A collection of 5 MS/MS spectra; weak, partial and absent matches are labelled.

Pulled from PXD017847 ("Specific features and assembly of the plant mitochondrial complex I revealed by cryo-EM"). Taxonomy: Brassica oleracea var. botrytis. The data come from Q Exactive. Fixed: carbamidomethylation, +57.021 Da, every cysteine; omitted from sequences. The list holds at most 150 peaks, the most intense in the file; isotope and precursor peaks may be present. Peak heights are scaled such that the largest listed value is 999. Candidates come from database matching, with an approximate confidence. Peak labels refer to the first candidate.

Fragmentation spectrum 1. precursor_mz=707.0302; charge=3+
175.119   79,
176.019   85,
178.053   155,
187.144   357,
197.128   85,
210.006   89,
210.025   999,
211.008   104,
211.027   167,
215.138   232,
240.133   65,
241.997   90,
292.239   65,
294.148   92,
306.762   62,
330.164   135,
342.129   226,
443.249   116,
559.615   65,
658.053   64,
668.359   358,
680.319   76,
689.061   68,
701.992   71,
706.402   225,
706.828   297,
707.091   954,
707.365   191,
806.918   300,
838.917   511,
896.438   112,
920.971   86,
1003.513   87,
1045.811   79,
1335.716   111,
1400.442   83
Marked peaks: no ion series assigned
Ranking: unassigned

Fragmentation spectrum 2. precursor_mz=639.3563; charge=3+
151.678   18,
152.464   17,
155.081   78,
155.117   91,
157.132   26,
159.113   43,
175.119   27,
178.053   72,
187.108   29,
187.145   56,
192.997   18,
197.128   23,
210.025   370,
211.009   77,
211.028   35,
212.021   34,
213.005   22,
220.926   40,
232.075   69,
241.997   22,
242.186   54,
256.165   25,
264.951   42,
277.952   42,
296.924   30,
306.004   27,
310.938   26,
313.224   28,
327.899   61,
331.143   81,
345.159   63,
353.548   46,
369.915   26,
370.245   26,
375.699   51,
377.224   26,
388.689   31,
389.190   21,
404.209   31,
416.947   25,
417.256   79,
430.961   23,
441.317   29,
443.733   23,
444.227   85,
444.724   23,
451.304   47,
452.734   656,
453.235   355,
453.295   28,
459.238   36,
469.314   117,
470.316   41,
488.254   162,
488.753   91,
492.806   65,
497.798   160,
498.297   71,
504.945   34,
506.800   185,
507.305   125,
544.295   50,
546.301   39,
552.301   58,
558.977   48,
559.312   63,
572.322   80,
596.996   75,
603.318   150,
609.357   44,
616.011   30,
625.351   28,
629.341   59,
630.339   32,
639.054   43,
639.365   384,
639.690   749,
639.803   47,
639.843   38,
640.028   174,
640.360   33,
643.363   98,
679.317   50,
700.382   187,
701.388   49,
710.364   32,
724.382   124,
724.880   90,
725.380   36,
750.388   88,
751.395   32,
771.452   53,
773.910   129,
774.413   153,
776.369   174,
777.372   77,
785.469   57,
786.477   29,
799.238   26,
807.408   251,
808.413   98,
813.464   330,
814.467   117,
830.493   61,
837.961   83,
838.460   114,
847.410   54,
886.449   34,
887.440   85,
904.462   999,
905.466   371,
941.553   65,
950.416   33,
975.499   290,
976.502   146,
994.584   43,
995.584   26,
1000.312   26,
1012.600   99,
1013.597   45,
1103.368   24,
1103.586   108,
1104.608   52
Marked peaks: 417.256 y3 | 546.301 y4 | 603.318 y5 | 750.388 y6 | 375.699 y6^2+ | 807.408 y7 | 404.209 y7^2+ | 904.462 y8 | 452.734 y8^2+ | 975.499 y9 | 488.254 y9^2+ | 1103.586 y10 | 552.301 y10^2+ | 724.382 y13^2+ | 773.910 y14^2+ | 837.961 y15^2+ | 558.977 y15^3+ | 370.245 b4 | 469.314 b5 | 629.341 b6 | 700.382 b7 | 813.464 b8 | 941.553 b9 | 1012.600 b10 | 506.800 b10^2+ | 886.449 y8-H2O | 887.440 y8-NH3 | 443.733 y8-H2O^2+ | 444.227 y8-NH3^2+ | 451.304 b5-H2O | 994.584 b10-H2O | 497.798 b10-H2O^2+ | 441.317 a5 | 785.469 a8 | 639.365 p^3+ | 155.081 internal PG | 232.075 internal CA | 242.186 internal IK | 313.224 internal AIK | 331.143 internal VCA | 345.159 internal CAI | 459.238 internal KVCA | 444.724 y8-NH3^2+ isotope | 453.235 y8^2+ isotope | 470.316 b5 isotope | 488.753 y9^2+ isotope | 498.297 b10-H2O^2+ isotope | 507.305 b10^2+ isotope | 559.312 y15^3+ isotope | 630.339 b6 isotope | 639.690 p^3+ isotope | 640.028 p^3+ 2nd isotope | 640.360 p^3+ 3rd isotope | 701.388 b7 isotope | 724.880 y13^2+ isotope | 725.380 y13^2+ 2nd isotope | 751.395 y6 isotope | 774.413 y14^2+ isotope | 786.477 a8 isotope | 808.413 y7 isotope | 814.467 b8 isotope | 838.460 y15^2+ isotope | 905.466 y8 isotope | 976.502 y9 isotope | 995.584 b10-H2O isotope | 1013.597 b10 isotope | 1104.608 y10 isotope
Ranking:
1. AGIKVCAIKAPGFGENRK - confident, 99%

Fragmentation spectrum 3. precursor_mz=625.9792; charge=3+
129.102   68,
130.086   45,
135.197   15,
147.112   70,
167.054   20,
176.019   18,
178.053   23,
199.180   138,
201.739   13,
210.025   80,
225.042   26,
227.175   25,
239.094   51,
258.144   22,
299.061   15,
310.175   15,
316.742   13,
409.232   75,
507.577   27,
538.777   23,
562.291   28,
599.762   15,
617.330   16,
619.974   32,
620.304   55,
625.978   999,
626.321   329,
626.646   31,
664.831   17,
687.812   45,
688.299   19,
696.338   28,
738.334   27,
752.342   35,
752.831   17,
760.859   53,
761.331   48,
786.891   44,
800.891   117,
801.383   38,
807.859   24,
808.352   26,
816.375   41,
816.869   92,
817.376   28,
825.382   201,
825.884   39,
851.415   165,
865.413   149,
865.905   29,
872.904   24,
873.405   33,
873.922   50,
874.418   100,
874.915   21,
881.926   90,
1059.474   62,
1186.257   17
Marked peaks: 147.112 y1 | 409.232 y7^2+ | 696.338 y11^2+ | 760.859 y12^2+ | 507.577 y12^3+ | 825.382 y13^2+ | 881.926 y14^2+ | 227.175 b2 | 1059.474 b8 | 664.831 b10^2+ | 800.891 b13^2+ | 865.413 b14^2+ | 129.102 y1-H2O | 130.086 y1-NH3 | 258.144 y2-H2O | 752.342 y12-NH3^2+ | 816.375 y13-H2O^2+ | 816.869 y13-NH3^2+ | 873.405 y14-NH3^2+ | 199.180 a2 | 619.974 p-H2O^3+ | 620.304 p-NH3^3+ | 625.978 p^3+ | 626.321 p^3+ isotope | 626.646 p^3+ 2nd isotope | 801.383 b13^2+ isotope | 817.376 y13-NH3^2+ isotope | 825.884 y13^2+ isotope | 865.905 b14^2+ isotope | 873.922 y14-NH3^2+ isotope | 874.418 y14-NH3^2+ 2nd isotope | 874.915 y14-NH3^2+ 3rd isotope
Ranking:
1. LIEERCEELRSANEK - confident, 99%

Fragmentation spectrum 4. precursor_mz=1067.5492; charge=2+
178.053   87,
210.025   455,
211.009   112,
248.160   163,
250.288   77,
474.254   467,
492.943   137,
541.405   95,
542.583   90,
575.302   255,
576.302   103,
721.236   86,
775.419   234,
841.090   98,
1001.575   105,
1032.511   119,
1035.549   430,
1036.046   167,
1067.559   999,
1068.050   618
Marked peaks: no ion series assigned
Ranking: unidentified

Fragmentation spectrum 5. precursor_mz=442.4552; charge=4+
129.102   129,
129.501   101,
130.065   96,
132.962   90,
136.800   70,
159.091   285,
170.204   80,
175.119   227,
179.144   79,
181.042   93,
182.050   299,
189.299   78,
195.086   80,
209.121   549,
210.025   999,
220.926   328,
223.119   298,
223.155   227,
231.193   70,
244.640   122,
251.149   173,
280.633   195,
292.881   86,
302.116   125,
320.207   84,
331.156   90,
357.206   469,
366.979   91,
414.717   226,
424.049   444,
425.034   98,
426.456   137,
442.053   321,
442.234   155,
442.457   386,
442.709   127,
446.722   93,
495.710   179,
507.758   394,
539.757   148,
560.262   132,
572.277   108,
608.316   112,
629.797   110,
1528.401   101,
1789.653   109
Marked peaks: 175.119 y1 | 446.722 y7^2+ | 539.757 y8^2+ | 251.149 b2 | 223.119 b4^2+ | 560.262 b5 | 280.633 b5^2+ | 495.710 b8^2+ | 331.156 y5-NH3^2+ | 414.717 y7-CH4SO^2+ | 507.758 y8-CH4SO^2+ | 223.155 a2 | 426.456 p-CH4SO^4+ | 442.457 p^4+ | 159.091 immonium W | 442.709 p^4+ isotope
Ranking:
1. HIGHDEWDVAM(ox)ERR - confident, 99%